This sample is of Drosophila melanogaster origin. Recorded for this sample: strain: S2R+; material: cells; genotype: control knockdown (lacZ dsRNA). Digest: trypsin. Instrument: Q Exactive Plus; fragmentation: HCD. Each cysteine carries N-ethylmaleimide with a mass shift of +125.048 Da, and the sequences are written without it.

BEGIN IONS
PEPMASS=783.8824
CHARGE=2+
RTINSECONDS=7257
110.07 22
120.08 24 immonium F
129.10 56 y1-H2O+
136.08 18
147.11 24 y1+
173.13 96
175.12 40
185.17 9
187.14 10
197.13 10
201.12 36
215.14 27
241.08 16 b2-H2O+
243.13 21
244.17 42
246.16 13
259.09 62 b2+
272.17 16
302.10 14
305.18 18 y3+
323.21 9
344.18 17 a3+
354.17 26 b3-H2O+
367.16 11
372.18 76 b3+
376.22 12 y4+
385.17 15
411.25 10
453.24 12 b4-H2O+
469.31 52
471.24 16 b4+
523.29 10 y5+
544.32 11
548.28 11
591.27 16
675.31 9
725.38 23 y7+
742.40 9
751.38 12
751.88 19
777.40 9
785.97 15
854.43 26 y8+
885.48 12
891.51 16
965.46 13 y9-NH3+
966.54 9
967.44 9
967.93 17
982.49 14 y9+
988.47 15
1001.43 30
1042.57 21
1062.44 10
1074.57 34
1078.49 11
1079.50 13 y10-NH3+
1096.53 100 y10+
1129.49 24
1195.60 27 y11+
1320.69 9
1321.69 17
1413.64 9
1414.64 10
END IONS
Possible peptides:
#1 [Acetyl]-TDLVNQETTFAGTK - medium, 70%
Neutral mass: 1565.750 Da